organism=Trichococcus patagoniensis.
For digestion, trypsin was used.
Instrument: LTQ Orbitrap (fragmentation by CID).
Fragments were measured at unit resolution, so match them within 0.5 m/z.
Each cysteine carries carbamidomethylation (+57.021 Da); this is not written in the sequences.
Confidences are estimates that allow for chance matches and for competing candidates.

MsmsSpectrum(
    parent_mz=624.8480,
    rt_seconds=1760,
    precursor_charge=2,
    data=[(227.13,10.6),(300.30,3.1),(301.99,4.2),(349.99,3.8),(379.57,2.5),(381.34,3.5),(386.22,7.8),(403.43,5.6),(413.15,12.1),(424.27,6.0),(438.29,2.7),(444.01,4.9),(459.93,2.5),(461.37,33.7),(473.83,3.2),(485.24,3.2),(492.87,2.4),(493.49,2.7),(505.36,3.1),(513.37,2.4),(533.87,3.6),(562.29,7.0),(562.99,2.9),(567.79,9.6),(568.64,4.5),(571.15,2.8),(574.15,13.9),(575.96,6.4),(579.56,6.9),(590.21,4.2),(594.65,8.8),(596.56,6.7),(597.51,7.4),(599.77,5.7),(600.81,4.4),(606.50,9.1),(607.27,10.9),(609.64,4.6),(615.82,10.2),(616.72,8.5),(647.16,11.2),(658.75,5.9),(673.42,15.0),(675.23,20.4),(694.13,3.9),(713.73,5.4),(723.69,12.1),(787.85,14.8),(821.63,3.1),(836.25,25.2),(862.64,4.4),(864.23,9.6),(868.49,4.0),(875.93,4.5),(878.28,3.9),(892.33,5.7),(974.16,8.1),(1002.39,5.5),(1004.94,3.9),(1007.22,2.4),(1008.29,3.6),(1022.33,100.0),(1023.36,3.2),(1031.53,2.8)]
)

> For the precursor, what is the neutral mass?
M = (m/z − 1.00728) × 2 = 1247.681 Da.

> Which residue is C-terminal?
Lysine, symbol K.

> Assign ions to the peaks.
461.37  y4
574.15  y5 +I
673.42  y6 +V
836.25  y7 +Y
1022.33  y9 +GE
227.13  b2 +IL
413.15  b4 +GE
675.23  b6 +YV
444.01  y4-NH3
647.16  a6
615.82  p-H2O²⁺
1023.36  y9+i

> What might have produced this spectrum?
  ILGEYVIGQEK (99%)

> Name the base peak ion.
What appears at m/z 1022.33 is y9, namely the last 9 residues (GEYVIGQEK), charge 1+.